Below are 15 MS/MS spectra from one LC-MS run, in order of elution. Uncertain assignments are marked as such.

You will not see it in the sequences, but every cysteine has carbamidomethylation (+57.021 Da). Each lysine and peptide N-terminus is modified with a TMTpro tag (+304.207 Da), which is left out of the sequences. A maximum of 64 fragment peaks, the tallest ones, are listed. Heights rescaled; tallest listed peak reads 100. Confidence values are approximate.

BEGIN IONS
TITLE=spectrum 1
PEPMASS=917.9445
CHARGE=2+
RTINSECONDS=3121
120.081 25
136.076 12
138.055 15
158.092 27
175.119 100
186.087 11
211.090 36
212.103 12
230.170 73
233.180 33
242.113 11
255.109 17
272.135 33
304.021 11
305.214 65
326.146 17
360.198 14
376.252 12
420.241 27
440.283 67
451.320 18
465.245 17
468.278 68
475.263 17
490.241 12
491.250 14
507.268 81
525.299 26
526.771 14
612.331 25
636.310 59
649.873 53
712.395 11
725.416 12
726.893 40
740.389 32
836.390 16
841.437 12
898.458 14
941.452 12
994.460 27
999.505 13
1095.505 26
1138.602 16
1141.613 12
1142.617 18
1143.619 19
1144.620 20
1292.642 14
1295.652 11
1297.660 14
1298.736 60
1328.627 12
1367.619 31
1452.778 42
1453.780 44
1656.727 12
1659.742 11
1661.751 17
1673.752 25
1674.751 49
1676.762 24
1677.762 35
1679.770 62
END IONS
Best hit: YGSQTGTAEEFANR [99%]
Protein match: NADPH--cytochrome P450 reductase (Por, P00388) | Organism: Rattus norvegicus | Precursor neutral mass: 1833.874 Da
Assignments: 175.119 = y1; 507.268 = y4; 468.278 = b1; 440.283 = a1; 305.214 = intact tag; 636.310 = y5; 272.135 = y2-NH3; 740.389 = b4; 1367.619 = y13; 158.092 = y1-NH3; 994.460 = y9; 525.299 = b2; 1095.505 = y10; 612.331 = b3; 120.081 = F immonium; 836.390 = y7; 360.198 = y3; 898.458 = b6; 999.505 = b7; 841.437 = b5; 136.076 = Y immonium; 1328.627 = b10; 490.241 = y4-NH3; 186.087 = internal AN; 712.395 = a4

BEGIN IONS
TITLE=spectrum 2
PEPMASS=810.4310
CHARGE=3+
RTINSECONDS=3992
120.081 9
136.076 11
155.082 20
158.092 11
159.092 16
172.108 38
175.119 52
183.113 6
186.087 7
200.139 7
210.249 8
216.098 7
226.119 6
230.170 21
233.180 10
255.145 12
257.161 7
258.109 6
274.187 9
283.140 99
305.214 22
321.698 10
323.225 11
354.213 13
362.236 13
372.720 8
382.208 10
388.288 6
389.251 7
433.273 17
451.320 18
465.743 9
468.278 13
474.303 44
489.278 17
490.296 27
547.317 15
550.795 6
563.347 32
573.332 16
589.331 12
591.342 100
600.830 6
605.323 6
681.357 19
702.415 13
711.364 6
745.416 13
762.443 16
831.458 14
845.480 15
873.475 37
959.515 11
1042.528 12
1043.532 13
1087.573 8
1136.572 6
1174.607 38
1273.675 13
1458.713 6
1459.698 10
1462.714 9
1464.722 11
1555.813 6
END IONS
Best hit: GAGTPGQPGQVSQQELDTVVR isolated at M+1 [99%]
Protein match: Protein ERGIC-53 (Lman1, Q62902) | Organism: Rattus norvegicus | Precursor neutral mass: 2428.271 Da (M+1 peak)
Assignments: 591.342 = b4; 283.140 = internal PGQ; 175.119 = y1; 474.303 = y4; 1174.607 = y10; 873.475 = b7; 563.347 = a4; 490.296 = b3; 305.214 = intact tag; 155.082 = internal PG; 433.273 = b2; 573.332 = b4-H2O; 845.480 = a7; 831.458 = y7; 1273.675 = y11; 362.236 = b1; 745.416 = b6; 702.415 = y6; 589.331 = y5; 959.515 = y8; 158.092 = y1-NH3; 382.208 = internal PGQV; 274.187 = y2; 1087.573 = y9; 257.161 = y2-NH3; 186.087 = internal GQ; 216.098 = internal SQ; 1555.813 = y14; 226.119 = internal QP; 258.109 = internal QE

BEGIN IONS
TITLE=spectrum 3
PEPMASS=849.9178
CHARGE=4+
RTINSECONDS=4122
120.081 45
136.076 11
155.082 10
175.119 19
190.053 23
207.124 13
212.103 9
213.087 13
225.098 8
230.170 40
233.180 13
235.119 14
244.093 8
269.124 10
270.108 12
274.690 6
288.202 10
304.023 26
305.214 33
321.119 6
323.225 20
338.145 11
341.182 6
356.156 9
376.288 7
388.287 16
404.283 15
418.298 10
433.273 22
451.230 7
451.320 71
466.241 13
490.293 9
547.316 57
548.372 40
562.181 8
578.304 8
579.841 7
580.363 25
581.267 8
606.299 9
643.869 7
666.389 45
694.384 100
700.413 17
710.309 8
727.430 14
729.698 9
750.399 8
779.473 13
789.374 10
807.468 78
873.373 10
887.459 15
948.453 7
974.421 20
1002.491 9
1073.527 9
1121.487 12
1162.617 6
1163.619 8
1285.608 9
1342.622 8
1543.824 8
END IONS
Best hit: QGGFLPGGGSLHSAM(ox)TPHGPDADCFEK isolated at M+2 [98%]
Precursor neutral mass: 3395.642 Da (M+2 peak)
Assignments: 694.384 = b4; 807.468 = b5; 451.320 = y1; 547.316 = b3; 120.081 = F immonium; 666.389 = a4; 305.214 = intact tag; 580.363 = y2; 433.273 = b1; 887.459 = y4; 727.430 = y3; 235.119 = internal PH; 779.473 = a5; 207.124 = internal PH-CO; 213.087 = internal PD; 270.108 = internal GPD; 155.082 = internal PG; 269.124 = internal PGGG; 212.103 = internal PGG; 356.156 = internal PGGGS; 1073.527 = y6; 490.293 = b2; 1002.491 = y5; 1285.608 = y8; 225.098 = internal HS; 1342.622 = y9; 750.399 = b13^2; 1163.619 = b10 isotope; 1162.617 = b10

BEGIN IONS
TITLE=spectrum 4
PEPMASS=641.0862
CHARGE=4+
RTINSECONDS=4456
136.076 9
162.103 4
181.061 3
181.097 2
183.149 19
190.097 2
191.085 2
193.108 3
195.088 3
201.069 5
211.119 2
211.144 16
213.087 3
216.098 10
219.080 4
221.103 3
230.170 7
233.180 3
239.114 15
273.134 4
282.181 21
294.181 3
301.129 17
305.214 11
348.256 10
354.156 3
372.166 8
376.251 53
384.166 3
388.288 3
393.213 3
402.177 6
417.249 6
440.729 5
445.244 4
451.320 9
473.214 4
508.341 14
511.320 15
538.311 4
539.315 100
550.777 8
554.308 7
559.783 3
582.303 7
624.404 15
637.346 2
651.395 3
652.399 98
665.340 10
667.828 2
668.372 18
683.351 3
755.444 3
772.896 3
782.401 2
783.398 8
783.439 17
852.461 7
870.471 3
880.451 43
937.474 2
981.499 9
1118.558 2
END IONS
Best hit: AYLMSQPLAYHTPDCGK isolated at M+1 [99%]
Precursor neutral mass: 2560.316 Da (M+1 peak)
Assignments: 539.315 = b2; 652.399 = b3; 376.251 = b1; 880.451 = y5; 282.181 = internal PLA; 183.149 = internal PL-CO; 668.372 = y3; 783.439 = b4; 301.129 = internal YH; 211.144 = internal PL; 239.114 = internal HT; 511.320 = a2; 624.404 = a3; 508.341 = y2; 305.214 = intact tag; 216.098 = internal SQ; 348.256 = a1; 136.076 = Y immonium; 451.320 = y1; 981.499 = y6; 372.166 = internal AYH; 550.777 = y7-H2O^2; 783.398 = y4; 582.303 = internal PLAYH; 852.461 = b5-H2O; 402.177 = internal YHT; 201.069 = internal MS-H2O; 440.729 = y5^2; 445.244 = internal PLAY; 273.134 = internal YH-CO; 473.214 = internal AYHT; 219.080 = internal MS; 870.471 = b5; 213.087 = internal PD; 772.896 = y11-H2O^2; 683.351 = internal PLAYHT; 384.166 = internal YHT-H2O; 755.444 = a4; 559.783 = y7^2; 221.103 = internal HT-H2O; 667.828 = y9-H2O^2; 1118.558 = y7; 191.085 = internal MS-CO; 211.119 = internal HT-CO

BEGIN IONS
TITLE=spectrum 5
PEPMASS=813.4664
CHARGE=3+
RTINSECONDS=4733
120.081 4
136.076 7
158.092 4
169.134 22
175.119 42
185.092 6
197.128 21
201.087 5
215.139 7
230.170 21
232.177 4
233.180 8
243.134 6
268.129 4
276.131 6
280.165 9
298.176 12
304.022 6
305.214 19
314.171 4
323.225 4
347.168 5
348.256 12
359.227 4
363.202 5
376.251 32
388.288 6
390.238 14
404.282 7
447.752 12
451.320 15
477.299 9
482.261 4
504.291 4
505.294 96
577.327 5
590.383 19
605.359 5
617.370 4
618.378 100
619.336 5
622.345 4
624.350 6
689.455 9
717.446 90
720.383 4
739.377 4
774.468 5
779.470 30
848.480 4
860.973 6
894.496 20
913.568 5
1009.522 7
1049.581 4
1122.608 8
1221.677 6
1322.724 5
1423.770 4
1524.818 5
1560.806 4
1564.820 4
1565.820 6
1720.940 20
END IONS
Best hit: AEIVPVTTTVLDDKGDR isolated at M+1 [99%]
Precursor neutral mass: 2437.377 Da (M+1 peak)
Assignments: 618.378 = b3; 505.294 = b2; 717.446 = b4; 175.119 = y1; 376.251 = b1; 779.470 = y4; 169.134 = internal VP-CO; 197.128 = internal VP; 1720.940 = y13; 894.496 = y5; 590.383 = a3; 305.214 = intact tag; 390.238 = y4^2; 447.752 = y5^2; 298.176 = internal PVT; 348.256 = a1; 280.165 = internal PVT-H2O; 477.299 = a2; 689.455 = a4; 1122.608 = y7; 1009.522 = y6; 215.139 = internal EI-CO; 243.134 = internal EI; 860.973 = y13^2; 1221.677 = y8; 1524.818 = y11; 913.568 = b6; 1322.724 = y9; 605.359 = internal DKG; 347.168 = y3; 1423.770 = y10; 158.092 = y1-NH3; 720.383 = internal DDKG

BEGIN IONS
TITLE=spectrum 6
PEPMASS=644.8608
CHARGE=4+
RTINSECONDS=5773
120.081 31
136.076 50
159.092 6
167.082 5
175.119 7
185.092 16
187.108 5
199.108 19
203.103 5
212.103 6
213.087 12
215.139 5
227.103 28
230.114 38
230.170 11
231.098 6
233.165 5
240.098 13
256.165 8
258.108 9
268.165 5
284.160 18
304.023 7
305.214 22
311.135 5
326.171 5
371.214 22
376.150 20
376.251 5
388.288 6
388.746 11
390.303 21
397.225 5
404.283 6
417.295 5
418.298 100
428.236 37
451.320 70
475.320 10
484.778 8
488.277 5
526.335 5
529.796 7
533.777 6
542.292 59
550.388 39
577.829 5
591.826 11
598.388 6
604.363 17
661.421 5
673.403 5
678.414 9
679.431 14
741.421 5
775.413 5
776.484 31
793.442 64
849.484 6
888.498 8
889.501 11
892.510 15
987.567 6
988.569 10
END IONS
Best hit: LPYDVTTEQALTYPEVK isolated at M+1 [99%]
Protein match: IQ motif containing GTPase activating protein 2 (Iqgap2, A0A8I6AM38) | Organism: Rattus norvegicus | Precursor neutral mass: 2575.414 Da (M+1 peak)
Assignments: 418.298 = b1; 451.320 = y1; 793.442 = b4; 136.076 = Y immonium; 550.388 = y2; 230.114 = internal EQ-CO; 776.484 = y4; 227.103 = internal PE; 305.214 = intact tag; 390.303 = a1; 376.150 = internal PYD; 199.108 = internal PE-CO; 185.092 = internal TT-H2O; 892.510 = b5; 679.431 = y3; 240.098 = internal EQ-H2O; 213.087 = internal TE-H2O; 388.746 = y4^2; 258.108 = internal EQ; 678.414 = b3; 231.098 = internal TE; 661.421 = y3-H2O; 203.103 = internal TT; 326.171 = internal PEV; 215.139 = internal LT

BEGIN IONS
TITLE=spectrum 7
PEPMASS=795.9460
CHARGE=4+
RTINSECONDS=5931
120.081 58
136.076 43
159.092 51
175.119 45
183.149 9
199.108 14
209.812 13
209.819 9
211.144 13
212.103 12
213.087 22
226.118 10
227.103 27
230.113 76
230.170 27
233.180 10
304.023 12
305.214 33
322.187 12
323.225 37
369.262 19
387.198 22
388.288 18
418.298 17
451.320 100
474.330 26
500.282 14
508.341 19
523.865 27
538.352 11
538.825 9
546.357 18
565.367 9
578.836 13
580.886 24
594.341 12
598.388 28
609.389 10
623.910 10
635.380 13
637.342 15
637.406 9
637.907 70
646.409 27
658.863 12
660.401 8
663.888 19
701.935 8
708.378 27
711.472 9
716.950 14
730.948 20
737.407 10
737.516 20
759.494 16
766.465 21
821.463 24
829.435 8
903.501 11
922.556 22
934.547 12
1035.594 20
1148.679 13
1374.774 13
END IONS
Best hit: KPLVNNWACNPELTLIAHLPDR isolated at M+1 [98%]
Protein match: Phosphoenolpyruvate carboxykinase, cytosolic [GTP] (Pck1, P07379) | Organism: Rattus norvegicus | Precursor neutral mass: 3179.755 Da (M+1 peak)
Assignments: 637.907 = b6^2; 159.092 = W immonium; 175.119 = y1; 305.214 = intact tag; 523.865 = b4^2; 708.378 = y6; 474.330 = b3^2; 821.463 = y7; 580.886 = b5^2; 387.198 = y3; 766.465 = b8^2; 737.516 = b1; 1035.594 = y9; 730.948 = b7^2; 369.262 = b1^2; 637.342 = y5; 500.282 = y4; 1374.774 = y12; 1148.679 = y10; 322.187 = internal IAH; 934.547 = y8; 903.501 = b10^2

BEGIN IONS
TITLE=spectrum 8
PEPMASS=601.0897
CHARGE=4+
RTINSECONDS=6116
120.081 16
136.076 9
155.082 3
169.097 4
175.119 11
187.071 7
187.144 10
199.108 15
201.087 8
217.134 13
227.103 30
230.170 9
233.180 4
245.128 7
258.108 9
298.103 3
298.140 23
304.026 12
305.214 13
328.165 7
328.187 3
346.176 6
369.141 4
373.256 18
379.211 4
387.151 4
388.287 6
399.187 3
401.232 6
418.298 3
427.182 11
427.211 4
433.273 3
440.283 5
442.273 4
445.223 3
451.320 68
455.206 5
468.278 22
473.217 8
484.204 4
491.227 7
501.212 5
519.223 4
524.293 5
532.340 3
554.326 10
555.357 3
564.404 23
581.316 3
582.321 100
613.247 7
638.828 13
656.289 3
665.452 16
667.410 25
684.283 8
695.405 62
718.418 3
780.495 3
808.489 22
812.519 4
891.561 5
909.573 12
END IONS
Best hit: YNILPEAEGEAPFTLK isolated at M+1 [99%]
Precursor neutral mass: 2400.330 Da (M+1 peak)
Assignments: 582.321 = b2; 451.320 = y1; 695.405 = b3; 227.103 = internal PE; 667.410 = a3; 298.140 = internal PEA; 564.404 = y2; 468.278 = b1; 808.489 = b4; 665.452 = y3; 120.081 = F immonium; 199.108 = internal PE-CO; 217.134 = internal PF-CO; 305.214 = intact tag; 909.573 = y5; 427.182 = internal PEAE; 554.326 = a2; 136.076 = Y immonium; 258.108 = internal AEG; 201.087 = internal EA; 328.165 = internal PFT-H2O; 187.071 = internal EG; 245.128 = internal PF; 613.247 = internal PEAEGE; 346.176 = internal PFT; 440.283 = a1; 891.561 = y5-H2O; 812.519 = y4; 484.204 = internal PEAEG; 169.097 = internal AP; 387.151 = internal EAEG; 780.495 = a4

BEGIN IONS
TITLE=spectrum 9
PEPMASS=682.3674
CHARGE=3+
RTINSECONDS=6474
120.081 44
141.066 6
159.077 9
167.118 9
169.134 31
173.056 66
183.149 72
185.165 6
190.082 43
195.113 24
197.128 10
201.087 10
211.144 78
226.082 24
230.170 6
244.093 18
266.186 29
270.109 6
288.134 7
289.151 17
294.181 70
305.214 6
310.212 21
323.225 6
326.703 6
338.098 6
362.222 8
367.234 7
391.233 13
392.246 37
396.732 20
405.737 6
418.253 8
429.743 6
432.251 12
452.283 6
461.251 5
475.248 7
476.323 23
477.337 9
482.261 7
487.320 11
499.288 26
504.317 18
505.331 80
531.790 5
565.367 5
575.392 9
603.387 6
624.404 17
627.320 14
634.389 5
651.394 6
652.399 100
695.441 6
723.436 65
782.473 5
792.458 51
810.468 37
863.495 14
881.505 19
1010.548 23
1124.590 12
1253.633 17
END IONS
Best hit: SLFASAENEPPVPLVGN [99%]
Protein match: Carbonic anhydrase 3 (Ca3, P14141) | Organism: Rattus norvegicus | Precursor neutral mass: 2044.080 Da
Assignments: 652.399 = b3; 505.331 = b2; 211.144 = internal PL; 183.149 = internal PL-CO; 294.181 = internal PPV; 173.056 = y2-NH3; 723.436 = b4; 792.458 = y8; 120.081 = F immonium; 190.082 = y2; 810.468 = b5; 392.246 = b1; 169.134 = internal PV-CO; 499.288 = y5; 195.113 = internal PP; 226.082 = internal EN-H2O; 1010.548 = b7; 310.212 = internal VPL; 881.505 = b6; 504.317 = internal PPVPL; 244.093 = internal EN; 289.151 = y3; 624.404 = a3; 1253.633 = b9; 863.495 = b6-H2O; 391.233 = internal PPVP; 1124.590 = b8; 487.320 = b2-H2O; 201.087 = internal AE; 197.128 = internal PV; 477.337 = a2; 167.118 = internal PP-CO; 159.077 = internal AS; 367.234 = internal PLVG; 482.261 = y5-NH3; 695.441 = a4; 141.066 = internal AS-H2O; 305.214 = intact tag; 603.387 = internal PPVPLV; 782.473 = a5; 634.389 = b3-H2O

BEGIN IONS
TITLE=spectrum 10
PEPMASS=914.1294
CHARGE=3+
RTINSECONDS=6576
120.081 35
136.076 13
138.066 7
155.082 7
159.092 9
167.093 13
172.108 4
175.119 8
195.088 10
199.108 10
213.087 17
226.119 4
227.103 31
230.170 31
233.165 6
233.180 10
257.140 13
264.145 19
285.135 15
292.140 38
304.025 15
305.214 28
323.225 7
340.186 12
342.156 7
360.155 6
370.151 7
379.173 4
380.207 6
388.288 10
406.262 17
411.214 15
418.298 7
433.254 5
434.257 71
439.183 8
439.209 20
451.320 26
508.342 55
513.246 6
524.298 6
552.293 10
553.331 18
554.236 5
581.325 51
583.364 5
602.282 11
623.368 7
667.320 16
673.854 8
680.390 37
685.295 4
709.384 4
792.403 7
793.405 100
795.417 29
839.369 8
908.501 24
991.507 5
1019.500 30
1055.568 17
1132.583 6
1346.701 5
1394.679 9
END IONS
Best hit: EFPDPEIFDPGHFLDGN(deam)GK [99%]
Precursor neutral mass: 2739.366 Da
Assignments: 793.405 = b4; 434.257 = b1; 508.342 = y2; 581.325 = b2; 292.140 = internal PGH; 680.390 = y4; 120.081 = F immonium; 227.103 = internal PE; 1019.500 = b6; 795.417 = y5; 305.214 = intact tag; 451.320 = y1; 908.501 = y6; 439.209 = internal PGHF; 553.331 = a2; 213.087 = internal PD; 406.262 = a1; 1055.568 = y7; 667.320 = internal PGHFLD; 285.135 = internal HF; 167.093 = internal GH-CO; 257.140 = internal HF-CO; 340.186 = internal PEI; 602.282 = internal PEIFD; 199.108 = internal PE-CO; 195.088 = internal GH; 552.293 = internal PGHFL; 1394.679 = b9; 439.183 = internal PDPE; 673.854 = y10^2; 155.082 = internal PG; 342.156 = internal GHF; 623.368 = y3; 1132.583 = b7; 360.155 = internal FPD; 513.246 = internal HFLD; 1346.701 = y10; 991.507 = a6

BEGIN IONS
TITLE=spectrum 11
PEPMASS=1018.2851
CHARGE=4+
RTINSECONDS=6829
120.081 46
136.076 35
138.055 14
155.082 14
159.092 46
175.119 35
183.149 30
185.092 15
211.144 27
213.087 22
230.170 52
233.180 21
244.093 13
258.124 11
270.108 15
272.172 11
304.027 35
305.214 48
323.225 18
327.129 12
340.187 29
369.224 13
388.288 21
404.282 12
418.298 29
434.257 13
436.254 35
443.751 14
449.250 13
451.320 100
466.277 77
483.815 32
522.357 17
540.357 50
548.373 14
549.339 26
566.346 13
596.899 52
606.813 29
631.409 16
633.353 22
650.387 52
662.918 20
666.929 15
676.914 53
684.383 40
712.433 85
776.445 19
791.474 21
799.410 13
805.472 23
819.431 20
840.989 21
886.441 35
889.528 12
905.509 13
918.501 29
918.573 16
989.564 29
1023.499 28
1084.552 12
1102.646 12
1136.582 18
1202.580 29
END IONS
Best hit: KGATLICAWAEEGADALGPDGQLLHSDAFPPPR isolated at M+1 [99%]
Precursor neutral mass: 4069.111 Da (M+1 peak)
Assignments: 712.433 = b8^2; 466.277 = y4; 676.914 = b7^2; 596.899 = b6^2; 540.357 = b5^2; 305.214 = intact tag; 159.092 = W immonium; 120.081 = F immonium; 684.383 = y6; 886.441 = y8; 175.119 = y1; 483.815 = b4^2; 1023.499 = y9; 805.472 = b9^2; 840.989 = b10^2; 1136.582 = y10; 270.108 = internal GPD; 369.224 = y3; 799.410 = y7; 449.250 = y4-NH3; 244.093 = internal GAD; 905.509 = b11^2; 327.129 = internal GPDG; 272.172 = y2

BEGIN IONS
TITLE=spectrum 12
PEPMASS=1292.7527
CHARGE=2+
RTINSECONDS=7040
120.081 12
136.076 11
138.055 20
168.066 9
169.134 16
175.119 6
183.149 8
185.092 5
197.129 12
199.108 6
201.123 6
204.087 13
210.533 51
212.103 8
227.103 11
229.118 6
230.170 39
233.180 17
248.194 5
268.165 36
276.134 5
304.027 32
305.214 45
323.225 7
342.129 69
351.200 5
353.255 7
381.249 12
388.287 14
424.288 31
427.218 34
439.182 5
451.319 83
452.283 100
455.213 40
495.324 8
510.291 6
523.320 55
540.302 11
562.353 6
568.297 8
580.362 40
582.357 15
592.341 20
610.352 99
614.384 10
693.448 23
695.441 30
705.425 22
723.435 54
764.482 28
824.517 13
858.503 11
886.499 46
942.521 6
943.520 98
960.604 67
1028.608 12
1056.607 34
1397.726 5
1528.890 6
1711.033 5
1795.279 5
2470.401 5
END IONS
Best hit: FASIYGIPEDIIPVAIEK isolated at M+1 [50%]; FASLYGIPEDIIPVAIEK isolated at M+1 [50%]
I/L variants: identical fragment masses.
Precursor neutral mass: 2583.491 Da (M+1 peak)
Assignments, assuming the first: 452.283 = b1; 610.352 = b3; 943.520 = b6; 451.319 = y1; 342.129 = internal PED; 960.604 = y6; 523.320 = b2; 723.435 = b4; 886.499 = b5; 305.214 = intact tag; 580.362 = y2; 455.213 = internal IPED; 268.165 = internal GIP; 1056.607 = b7; 424.288 = a1; 695.441 = a4; 764.482 = y4; 693.448 = y3; 705.425 = b4-H2O; 592.341 = b3-H2O; 169.134 = internal PV-CO; 582.357 = a3; 120.081 = F immonium; 1028.608 = a7; 381.249 = internal IPVA; 197.129 = internal PV; 136.076 = Y immonium; 227.103 = internal PE; 858.503 = a5; 495.324 = a2; 568.297 = internal PEDII; 199.108 = internal PE-CO; 510.291 = internal PVAIE; 201.123 = internal SI; 229.118 = internal DI; 562.353 = y2-H2O; 1397.726 = b10

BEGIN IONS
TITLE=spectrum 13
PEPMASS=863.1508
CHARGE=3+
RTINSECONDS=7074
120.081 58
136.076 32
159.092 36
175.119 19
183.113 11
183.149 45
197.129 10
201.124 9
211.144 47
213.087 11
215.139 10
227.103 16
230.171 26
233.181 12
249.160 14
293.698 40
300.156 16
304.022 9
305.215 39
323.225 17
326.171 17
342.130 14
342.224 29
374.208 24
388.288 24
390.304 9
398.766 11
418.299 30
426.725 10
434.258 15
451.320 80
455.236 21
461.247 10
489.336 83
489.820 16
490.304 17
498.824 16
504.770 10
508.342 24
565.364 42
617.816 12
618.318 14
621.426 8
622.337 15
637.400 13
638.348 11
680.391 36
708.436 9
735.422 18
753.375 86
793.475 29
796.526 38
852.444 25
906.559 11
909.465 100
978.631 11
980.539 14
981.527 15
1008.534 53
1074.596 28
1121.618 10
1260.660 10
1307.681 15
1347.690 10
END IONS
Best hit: EGFDVGVIADPLYILDNK isolated at M+1 [99%]
Protein match: Long-chain fatty acid transport protein 5 (Slc27a5, Q9ES38) | Organism: Rattus norvegicus | Precursor neutral mass: 2586.431 Da (M+1 peak)
Assignments: 909.465 = b6; 753.375 = b4; 451.320 = y1; 120.081 = F immonium; 1008.534 = b7; 565.364 = y2; 305.215 = intact tag; 680.391 = y3; 136.076 = Y immonium; 793.475 = y4; 852.444 = b5; 374.208 = internal PLY; 326.171 = internal DPL; 300.156 = internal IAD; 434.258 = b1; 1307.681 = b10; 980.539 = a7; 638.348 = b3; 906.559 = y5; 1121.618 = b8

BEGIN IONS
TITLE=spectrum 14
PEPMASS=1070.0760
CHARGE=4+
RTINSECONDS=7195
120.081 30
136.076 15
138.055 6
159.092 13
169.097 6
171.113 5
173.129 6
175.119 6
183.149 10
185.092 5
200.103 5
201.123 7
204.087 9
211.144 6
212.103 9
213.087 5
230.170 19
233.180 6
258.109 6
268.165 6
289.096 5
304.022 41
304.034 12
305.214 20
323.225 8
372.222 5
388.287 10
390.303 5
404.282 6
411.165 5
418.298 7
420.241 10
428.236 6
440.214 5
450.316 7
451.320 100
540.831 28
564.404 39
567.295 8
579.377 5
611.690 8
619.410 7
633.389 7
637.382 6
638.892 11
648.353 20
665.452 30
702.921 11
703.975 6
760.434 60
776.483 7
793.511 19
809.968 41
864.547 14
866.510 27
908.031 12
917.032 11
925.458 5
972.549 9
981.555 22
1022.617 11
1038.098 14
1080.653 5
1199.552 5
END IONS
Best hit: DLDKPVQDVITELTGGGVDFSLDCAGTAQTLK isolated at M+1 [99%]
Protein match: All-trans-retinol dehydrogenase [NAD(+)] ADH4 (Adh4, Q64563) | Organism: Rattus norvegicus | Precursor neutral mass: 4276.275 Da (M+1 peak)
Assignments: 451.320 = y1; 760.434 = b8^2; 809.968 = b9^2; 564.404 = y2; 665.452 = y3; 120.081 = F immonium; 540.831 = b4^2; 866.510 = b10^2; 981.555 = b12^2; 648.353 = b3; 305.214 = intact tag; 793.511 = y4; 1038.098 = b13^2; 864.547 = y5; 908.031 = b11-H2O^2; 702.921 = b7^2; 1022.617 = y7; 917.032 = b11^2; 638.892 = b6^2; 420.241 = b1; 972.549 = b12-H2O^2; 776.483 = y4-NH3; 201.123 = internal SL; 173.129 = internal SL-CO; 289.096 = internal CAG; 200.103 = internal AQ; 440.214 = internal PVQD; 1080.653 = b4

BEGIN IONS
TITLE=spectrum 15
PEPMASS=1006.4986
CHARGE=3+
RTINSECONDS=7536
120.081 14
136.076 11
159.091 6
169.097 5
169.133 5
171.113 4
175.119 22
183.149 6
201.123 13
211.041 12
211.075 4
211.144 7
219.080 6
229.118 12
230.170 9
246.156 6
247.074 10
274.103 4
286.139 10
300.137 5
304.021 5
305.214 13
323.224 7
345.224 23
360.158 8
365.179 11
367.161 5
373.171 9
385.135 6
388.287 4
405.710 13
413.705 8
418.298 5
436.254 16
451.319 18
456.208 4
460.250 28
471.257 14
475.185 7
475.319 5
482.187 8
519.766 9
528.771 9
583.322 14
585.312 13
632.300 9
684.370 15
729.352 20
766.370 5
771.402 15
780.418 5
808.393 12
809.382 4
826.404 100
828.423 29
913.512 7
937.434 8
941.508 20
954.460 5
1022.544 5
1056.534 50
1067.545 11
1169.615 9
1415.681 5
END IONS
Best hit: MFTSGIDLMDM(ox)ASDILQPPGDDVAR isolated at M+2 [85%]; MFTSGIDLM(ox)DMASDILQPPGDDVAR isolated at M+2 [5%]
The peaks do not settle the modification site.
Protein match: Delta(3,5)-Delta(2,4)-dienoyl-CoA isomerase, mitochondrial (Ech1, Q62651) | Organism: Rattus norvegicus | Precursor neutral mass: 3016.474 Da (M+2 peak)
Assignments, assuming the first: 826.404 = y8; 1056.534 = b7; 828.423 = b5; 460.250 = y4; 345.224 = y3; 175.119 = y1; 729.352 = y7; 941.508 = b6; 436.254 = b1; 684.370 = b3; 771.402 = b4; 120.081 = F immonium; 583.322 = b2; 305.214 = intact tag; 201.123 = internal ID-CO; 229.118 = internal ID; 808.393 = y8-H2O; 365.179 = y7^2; 1067.545 = y10; 247.074 = internal MD; 286.139 = internal GID; 1169.615 = b8; 373.171 = internal SGID; 632.300 = y6; 360.158 = internal DLM; 413.705 = y8^2; 937.434 = y9-NH3; 482.187 = internal PPGDD; 475.185 = internal DLMD; 913.512 = a6; 219.080 = internal M(ox)A; 385.135 = internal PGDD; 246.156 = y2; 954.460 = y9; 367.161 = internal PPGD; 1415.681 = b10; 171.113 = internal GI; 274.103 = internal ASD; 809.382 = y8-NH3

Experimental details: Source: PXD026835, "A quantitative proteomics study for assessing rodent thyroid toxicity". This one is from Rattus norvegicus. The protease here was trypsin. Peptides were fragmented with HCD and the spectra were recorded on Q Exactive HF.